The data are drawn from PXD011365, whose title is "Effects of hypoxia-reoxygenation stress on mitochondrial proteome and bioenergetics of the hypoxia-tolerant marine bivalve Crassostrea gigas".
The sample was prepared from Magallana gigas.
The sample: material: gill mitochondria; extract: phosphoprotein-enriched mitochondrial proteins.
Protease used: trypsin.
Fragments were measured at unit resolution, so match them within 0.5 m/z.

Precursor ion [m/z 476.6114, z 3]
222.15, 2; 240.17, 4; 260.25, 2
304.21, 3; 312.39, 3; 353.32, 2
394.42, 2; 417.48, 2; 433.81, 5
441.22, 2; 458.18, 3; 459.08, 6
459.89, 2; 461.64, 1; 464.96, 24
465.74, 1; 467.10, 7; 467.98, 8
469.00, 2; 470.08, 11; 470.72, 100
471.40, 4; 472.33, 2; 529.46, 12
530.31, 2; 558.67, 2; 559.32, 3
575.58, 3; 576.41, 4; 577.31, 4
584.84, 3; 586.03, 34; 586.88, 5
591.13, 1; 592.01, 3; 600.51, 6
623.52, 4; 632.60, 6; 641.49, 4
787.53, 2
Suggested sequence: EKLNRPLTLSEK, firm, 99%
Mods: none; Formula: C62H110N18O20; Error: -1.4 ppm; Matched intensity: 54%; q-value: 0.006; Order not shown by the fragments: E1-K2, N4-R5, P6-K12
Labelled peaks:
222.15, 2 none; 240.17, 4 b2-18; 260.25, 2 none
304.21, 3 none; 312.39, 3 none; 353.32, 2 none
394.42, 2 y7^2; 417.48, 2 none; 433.81, 5 none
441.22, 2 none; 458.18, 3 y4-18; 459.08, 6 none
459.89, 2 none; 461.64, 1 none; 464.96, 24 none
465.74, 1 none; 467.10, 7 none; 467.98, 8 none
469.00, 2 none; 470.08, 11 none; 470.72, 100 precursor-18^3
471.40, 4 none; 472.33, 2 none; 529.46, 12 y9^2
530.31, 2 none; 558.67, 2 none; 559.32, 3 y5-18
575.58, 3 none; 576.41, 4 none; 577.31, 4 none
584.84, 3 none; 586.03, 34 y10^2; 586.88, 5 none
591.13, 1 none; 592.01, 3 none; 600.51, 6 none
623.52, 4 none; 632.60, 6 none; 641.49, 4 none
787.53, 2 y7